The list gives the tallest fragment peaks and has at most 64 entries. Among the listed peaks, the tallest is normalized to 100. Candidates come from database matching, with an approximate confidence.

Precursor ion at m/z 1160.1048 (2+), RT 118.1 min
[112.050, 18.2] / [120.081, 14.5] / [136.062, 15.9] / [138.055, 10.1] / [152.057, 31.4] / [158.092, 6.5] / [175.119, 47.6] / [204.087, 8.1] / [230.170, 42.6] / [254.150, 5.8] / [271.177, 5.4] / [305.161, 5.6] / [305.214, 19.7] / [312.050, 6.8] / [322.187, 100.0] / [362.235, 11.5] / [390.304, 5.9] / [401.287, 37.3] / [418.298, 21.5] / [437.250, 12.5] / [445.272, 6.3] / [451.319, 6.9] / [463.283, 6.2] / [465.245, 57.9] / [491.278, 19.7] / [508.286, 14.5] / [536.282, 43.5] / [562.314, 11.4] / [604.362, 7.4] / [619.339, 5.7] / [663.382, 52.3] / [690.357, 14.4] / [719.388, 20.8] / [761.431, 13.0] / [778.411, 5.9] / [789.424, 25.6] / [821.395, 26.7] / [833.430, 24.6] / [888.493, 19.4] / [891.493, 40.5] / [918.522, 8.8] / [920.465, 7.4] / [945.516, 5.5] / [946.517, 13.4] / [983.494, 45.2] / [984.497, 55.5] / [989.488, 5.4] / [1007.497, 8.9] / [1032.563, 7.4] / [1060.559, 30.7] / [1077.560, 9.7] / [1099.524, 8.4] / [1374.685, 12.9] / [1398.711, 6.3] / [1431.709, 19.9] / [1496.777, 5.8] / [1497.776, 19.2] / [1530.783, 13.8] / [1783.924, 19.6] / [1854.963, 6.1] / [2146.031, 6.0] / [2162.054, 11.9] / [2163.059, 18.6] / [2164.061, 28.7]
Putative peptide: [+304.2071]-C[+57.0215]APGVVGPAEADIDFDIIR
Confidence in the match: confident
Formula: C96[13C]7H164N24[15N]2O32S
Monoisotopic mass: 2318.1901 Da
Error: +2.1 ppm
Matched intensity: 43%
Bonds covered: 12 of 18
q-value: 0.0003
Source protein: Filamin-A (FLNA, P21333)
Position in protein: 810-828
Precursor neutral mass: 2318.195 Da
Marked peaks:
m/z 175.119: y1 +R
m/z 401.287: y3 +II
m/z 663.382: y5 +FD
m/z 778.411: y6 +D
m/z 891.493: y7 +I
m/z 1077.560: y9 +AD
m/z 1374.685: y12 +PAE
m/z 1431.709: y13 +G
m/z 1530.783: y14 +V
m/z 1783.924: y17 +PGV
m/z 1854.963: y18 +A
m/z 465.245: b1 +[+304.2071]-C[+57.0215]
m/z 536.282: b2 +A
m/z 690.357: b4 +PG
m/z 789.424: b5 +V
m/z 888.493: b6 +V
m/z 945.516: b7 +G
m/z 158.092: y1-17
m/z 271.177: y2-17
m/z 989.488: y8-17
m/z 437.250: a1
m/z 508.286: a2
m/z 761.431: a5
m/z 254.150: PGV internal
m/z 120.081: imm. F
m/z 305.214: cleaved tag

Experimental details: Species of origin: Homo sapiens. The study asks how a gain-of-function mutation in the ubiquitin ligase adaptor KLHL24 causes heart failure. It compares patient-derived induced pluripotent stem cell cardiomyocytes carrying the mutation with gene-repaired isogenic controls by TMT proteomics, and patient left ventricle tissue with control tissue by label-free proteomics. Proteins were digested with trypsin. MS2 spectra: HCD, acquired on Orbitrap Exploris 480.